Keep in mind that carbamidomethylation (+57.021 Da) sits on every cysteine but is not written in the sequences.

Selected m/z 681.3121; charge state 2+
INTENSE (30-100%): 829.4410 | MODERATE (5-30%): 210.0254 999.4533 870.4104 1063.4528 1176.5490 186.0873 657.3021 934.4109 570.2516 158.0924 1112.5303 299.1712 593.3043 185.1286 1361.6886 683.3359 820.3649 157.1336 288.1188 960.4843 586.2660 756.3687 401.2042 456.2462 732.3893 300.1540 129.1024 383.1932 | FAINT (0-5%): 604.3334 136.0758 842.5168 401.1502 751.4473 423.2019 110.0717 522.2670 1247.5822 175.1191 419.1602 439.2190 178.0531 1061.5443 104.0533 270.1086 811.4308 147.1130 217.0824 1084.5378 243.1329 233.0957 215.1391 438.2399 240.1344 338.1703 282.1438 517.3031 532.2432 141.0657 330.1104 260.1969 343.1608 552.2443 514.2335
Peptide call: NALENYAYTM[+15.9949]R (confidence 0.99)
Mods: oxidation on M10
Monoisotopic mass: 1360.6082 Da
Bond coverage: 9 of 10
Observed mass: 1360.610 Da
Order taken from the database: T9-M10
Ion assignments:
- 104.0533: imm(M)
- 136.0758: imm(Y)
- 158.0924: a2
- 175.1191: y1
- 186.0873: b2
- 282.1438: b3-17
- 299.1712: b3
- 423.2019: y3
- 522.2670: y4-64
- 586.2660: y4
- 593.3043: y5-64
- 657.3021: y5
- 756.3687: y6-64
- 820.3649: y6
- 870.4104: y7-64
- 934.4109: y7
- 999.4533: y8-64
- 1063.4528: y8
- 1112.5303: y9-64
- 1247.5822: y10

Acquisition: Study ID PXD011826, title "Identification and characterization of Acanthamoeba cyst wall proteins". This one is from Acanthamoeba castellanii str. Neff. enzyme=trypsin.